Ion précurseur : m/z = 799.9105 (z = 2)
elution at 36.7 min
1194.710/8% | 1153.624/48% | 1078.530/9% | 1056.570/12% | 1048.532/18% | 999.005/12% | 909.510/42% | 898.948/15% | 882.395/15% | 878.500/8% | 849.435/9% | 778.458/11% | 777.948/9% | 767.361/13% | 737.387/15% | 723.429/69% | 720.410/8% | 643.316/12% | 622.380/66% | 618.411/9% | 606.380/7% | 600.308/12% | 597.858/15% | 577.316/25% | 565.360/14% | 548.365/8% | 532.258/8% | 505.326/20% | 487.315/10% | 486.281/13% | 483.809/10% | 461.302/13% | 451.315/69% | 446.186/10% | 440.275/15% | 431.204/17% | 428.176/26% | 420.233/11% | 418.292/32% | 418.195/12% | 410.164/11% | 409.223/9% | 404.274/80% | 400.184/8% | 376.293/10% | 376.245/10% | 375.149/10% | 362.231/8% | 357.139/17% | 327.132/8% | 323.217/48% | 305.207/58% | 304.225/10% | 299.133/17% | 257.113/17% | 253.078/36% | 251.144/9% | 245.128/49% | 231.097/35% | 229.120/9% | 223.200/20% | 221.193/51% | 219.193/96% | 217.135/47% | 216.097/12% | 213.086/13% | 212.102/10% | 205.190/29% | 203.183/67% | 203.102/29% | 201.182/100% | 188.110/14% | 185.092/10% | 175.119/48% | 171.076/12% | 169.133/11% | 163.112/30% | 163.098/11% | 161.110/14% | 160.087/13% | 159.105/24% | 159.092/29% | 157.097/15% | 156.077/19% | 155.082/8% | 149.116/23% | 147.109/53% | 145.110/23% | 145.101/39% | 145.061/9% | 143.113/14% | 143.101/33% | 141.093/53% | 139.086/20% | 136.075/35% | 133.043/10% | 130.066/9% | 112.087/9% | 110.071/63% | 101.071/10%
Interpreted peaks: 159.092 (immonium W), 203.102 (a2), 213.086 (b2-H2O), 216.097 (internal SGA), 231.097 (b2), 357.139 (b4-H2O), 375.149 (b4), 428.176 (b5-H2O), 431.204 (internal PFW), 446.186 (b5), 451.315 (y1), 565.360 (y2), 577.316 (y7²⁺), 622.380 (y3), 723.429 (y4), 909.510 (y5), 1056.570 (y6), 1153.624 (y7)
Top hit: TESGAPFWTGNK[+304.2054]
Posterior probability: 99%
Molecular formula: C65[13C]7H107N18[15N]O22
Mass error: +1.3 ppm
Matched intensity: 23%
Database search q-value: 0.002
Species: Penaeus vannamei

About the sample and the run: Biological source: Penaeus vannamei. Protease used: trypsin. Which instrument? Q Exactive HF.